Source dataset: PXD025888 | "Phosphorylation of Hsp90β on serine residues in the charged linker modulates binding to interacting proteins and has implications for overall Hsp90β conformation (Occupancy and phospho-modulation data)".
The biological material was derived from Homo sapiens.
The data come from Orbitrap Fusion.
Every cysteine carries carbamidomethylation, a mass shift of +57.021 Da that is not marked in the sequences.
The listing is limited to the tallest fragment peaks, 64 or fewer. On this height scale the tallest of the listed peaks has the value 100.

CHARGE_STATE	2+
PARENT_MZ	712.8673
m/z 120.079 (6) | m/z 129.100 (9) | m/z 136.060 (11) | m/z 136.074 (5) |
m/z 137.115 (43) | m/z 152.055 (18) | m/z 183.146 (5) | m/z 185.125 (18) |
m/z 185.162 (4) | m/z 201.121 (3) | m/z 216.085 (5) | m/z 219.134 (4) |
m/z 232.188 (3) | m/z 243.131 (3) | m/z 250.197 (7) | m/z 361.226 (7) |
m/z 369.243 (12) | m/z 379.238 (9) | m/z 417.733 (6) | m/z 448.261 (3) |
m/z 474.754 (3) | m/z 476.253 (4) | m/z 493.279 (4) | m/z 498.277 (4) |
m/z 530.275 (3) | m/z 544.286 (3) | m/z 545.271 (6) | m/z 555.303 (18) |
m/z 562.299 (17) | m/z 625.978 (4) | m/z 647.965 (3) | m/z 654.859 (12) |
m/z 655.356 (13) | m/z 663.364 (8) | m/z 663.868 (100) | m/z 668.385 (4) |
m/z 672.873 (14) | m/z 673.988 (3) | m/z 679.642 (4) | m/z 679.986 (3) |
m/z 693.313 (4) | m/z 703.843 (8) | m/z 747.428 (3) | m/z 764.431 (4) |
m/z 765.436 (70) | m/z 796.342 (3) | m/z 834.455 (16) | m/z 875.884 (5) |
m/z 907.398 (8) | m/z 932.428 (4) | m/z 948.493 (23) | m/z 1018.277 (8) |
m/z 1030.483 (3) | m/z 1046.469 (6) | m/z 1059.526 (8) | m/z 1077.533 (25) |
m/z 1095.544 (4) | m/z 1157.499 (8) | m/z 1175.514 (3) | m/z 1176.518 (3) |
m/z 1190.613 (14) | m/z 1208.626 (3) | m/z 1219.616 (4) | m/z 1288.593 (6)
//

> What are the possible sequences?
1) K(+8)LENS(ph)PLGEALR(+10) [confident, 99%]

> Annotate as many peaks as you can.
185.13  y1+
232.19  b2-H2O+
243.13  LE internal
250.20  b2+
361.23  b3-H2O+
369.24  y3+
379.24  b3+
417.73  y8-H3PO4++
474.75  y9-H3PO4++
476.25  b4-NH3+
493.28  b4+
498.28  y4+
555.30  y5+
562.30  b5-H3PO4+
663.87  prec-H3PO4++
668.39  y6+
703.84  prec-H2O++
747.43  y7-H2O+
765.44  y7+
834.46  y8-H3PO4+
932.43  y8+
948.49  y9-H3PO4+
1046.47  y9+
1077.53  y10-H3PO4+
1157.50  y10-H2O+
1175.51  y10+
1176.52  y10+ M+1
1190.61  y11-H3PO4+
1288.59  y11+

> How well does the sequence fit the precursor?
Since the calculated m/z is 712.8668, the error works out to +0.7 ppm.

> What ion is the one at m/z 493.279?
The signal at m/z 493.279 corresponds to b4+, namely the first 4 residues (KLEN), charge 1+.